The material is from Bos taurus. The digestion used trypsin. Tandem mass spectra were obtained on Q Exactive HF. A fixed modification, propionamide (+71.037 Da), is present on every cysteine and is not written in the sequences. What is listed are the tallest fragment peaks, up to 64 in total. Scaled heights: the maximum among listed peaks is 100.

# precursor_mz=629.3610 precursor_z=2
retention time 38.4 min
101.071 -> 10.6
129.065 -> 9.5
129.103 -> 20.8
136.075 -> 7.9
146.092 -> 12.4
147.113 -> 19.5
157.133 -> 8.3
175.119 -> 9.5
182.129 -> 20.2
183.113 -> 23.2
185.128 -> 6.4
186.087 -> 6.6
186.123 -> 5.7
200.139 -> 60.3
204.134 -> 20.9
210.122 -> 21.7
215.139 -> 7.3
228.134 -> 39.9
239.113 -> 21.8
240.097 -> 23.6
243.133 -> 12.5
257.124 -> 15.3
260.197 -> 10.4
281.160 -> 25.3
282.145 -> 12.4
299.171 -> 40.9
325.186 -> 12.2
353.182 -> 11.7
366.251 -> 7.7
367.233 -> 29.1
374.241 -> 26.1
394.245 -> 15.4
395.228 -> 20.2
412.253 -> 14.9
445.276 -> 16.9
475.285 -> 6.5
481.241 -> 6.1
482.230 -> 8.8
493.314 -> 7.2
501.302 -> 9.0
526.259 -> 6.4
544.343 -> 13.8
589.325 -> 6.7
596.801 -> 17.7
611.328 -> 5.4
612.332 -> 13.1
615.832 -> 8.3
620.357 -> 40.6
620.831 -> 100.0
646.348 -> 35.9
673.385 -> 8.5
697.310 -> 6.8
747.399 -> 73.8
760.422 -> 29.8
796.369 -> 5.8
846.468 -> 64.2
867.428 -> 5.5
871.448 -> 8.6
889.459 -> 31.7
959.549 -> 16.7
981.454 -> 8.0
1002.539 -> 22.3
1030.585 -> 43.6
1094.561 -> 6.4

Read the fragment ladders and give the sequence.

From precursor m/z 629.3610 and charge 2+, the neutral mass comes to 1256.707 Da.

y ladder (C-terminus first), start = water + proton (19.018):
y1 147.113: +128.095 = K
y2 204.134: +57.021 = G
y4 374.241: +170.107 = tentatively A + V, or G + L/I, order unknown
y5 475.285: +101.044 = T
y 589.325: +114.040 = possibly N, or G + G
y 646.348: +57.023 = G
y 747.399: +101.051 = T
y 846.468: +99.069 = V
y 959.549: +113.081 = L/I
y 1030.585: +71.036 = A
How far from the last y ion to MH+? 227.13 = tentatively A + R, or L/I + N, or Q + V, order unknown

Series: b; read from: N-terminus; start: a proton (1.007):
b2 228.134: +227.127 = tentatively A + R, or L/I + N, or Q + V, order unknown
b3 299.171: +71.037 = A
b4 412.253: +113.082 = L/I

That gives {227.127}ALVTG{114.040}T{170.107}GK; these steps do not settle the rest. L stands for leucine or isoleucine, which have the same mass.

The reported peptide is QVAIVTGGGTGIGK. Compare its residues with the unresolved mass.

227.127: QV, 227.127 by calculation
114.040: GG, 114.043 by calculation
170.107: GI, 170.106 by calculation
The peptide's calculated mass is 1256.709 Da.

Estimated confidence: confident
Fragment ions:
- a1, 101.071
- y1-H2O, 129.103
- y1, 147.113
- internal AI-CO, 157.133
- internal AI, 185.128
- y2-H2O, 186.123
- a2, 200.139
- y2, 204.134
- b2-H2O, 210.122
- b2, 228.134
- b3-H2O, 281.160
- b3-NH3, 282.145
- b3, 299.171
- y4, 374.241
- b4-H2O, 394.245
- b4-NH3, 395.228
- b4, 412.253
- y5, 475.285
- b5-H2O, 493.314
- y7, 589.325
- parent-H2O^2, 620.357
- y8, 646.348
- y9, 747.399
- y10, 846.468
- y11, 959.549
- y12, 1030.585